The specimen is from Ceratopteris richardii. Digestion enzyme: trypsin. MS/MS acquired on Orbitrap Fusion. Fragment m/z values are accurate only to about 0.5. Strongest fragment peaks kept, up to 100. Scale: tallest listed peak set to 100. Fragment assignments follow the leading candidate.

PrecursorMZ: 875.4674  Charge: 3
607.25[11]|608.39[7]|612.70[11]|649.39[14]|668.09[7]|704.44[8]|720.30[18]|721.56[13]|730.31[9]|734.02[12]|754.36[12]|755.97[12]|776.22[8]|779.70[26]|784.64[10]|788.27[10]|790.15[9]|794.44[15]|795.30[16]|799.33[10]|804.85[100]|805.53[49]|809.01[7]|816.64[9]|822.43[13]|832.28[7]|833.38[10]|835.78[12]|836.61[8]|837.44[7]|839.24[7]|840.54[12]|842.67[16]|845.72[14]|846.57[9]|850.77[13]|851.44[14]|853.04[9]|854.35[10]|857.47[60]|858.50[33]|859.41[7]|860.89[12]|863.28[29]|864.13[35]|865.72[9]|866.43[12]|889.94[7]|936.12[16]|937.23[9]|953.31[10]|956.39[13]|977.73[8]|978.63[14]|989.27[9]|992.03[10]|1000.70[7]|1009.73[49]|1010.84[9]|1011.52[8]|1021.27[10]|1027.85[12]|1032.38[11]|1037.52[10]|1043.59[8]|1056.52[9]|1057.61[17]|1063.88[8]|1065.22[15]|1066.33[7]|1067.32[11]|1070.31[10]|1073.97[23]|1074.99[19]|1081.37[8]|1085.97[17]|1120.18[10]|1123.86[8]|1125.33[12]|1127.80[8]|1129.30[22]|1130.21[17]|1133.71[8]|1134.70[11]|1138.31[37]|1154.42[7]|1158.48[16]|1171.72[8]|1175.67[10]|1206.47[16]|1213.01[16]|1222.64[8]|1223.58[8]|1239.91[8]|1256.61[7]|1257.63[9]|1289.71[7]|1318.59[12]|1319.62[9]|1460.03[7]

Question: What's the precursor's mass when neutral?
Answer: 2623.380 Da, which is the difference m/z − 1.00728 multiplied by 3.

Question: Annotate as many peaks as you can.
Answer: y6 at 649.39, y7 +A at 720.30, y8 +H at 857.47, y9 +V at 956.39, y10 +T at 1057.61, y11 +T at 1158.48, y12 +M at 1289.71, y14(2+) +GL at 730.31, y18(2+) at 936.12, y19(2+) +F at 1009.73, y20(2+) +E at 1073.97, y21(2+) +Q at 1138.31, y22(3+) +H at 804.85, b5 at 607.25, b6 +F at 754.36, b9 +GIL at 1037.52, b11 +QG at 1222.64, b13(2+) +LM at 734.02, b14(2+) +T at 784.64, b17(2+) +TVH at 953.31, b21(2+) at 1125.33, b22(2+) +T at 1175.67, b23(2+) +Q at 1239.91, y19-H2O(2+) at 1000.70, y15(2+) or b7-NH3 at 794.44, y8 M+1 at 858.50, b11 M+1 at 1223.58

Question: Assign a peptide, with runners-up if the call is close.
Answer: VIHQEFGILQGLMTTVHATTATQK
Posterior probability: 0.99

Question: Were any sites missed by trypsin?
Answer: Zero.

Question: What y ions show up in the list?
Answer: y6, y7, y8, y9, y10, y11, y12, y14, y18, y19, y20, y21 and y22.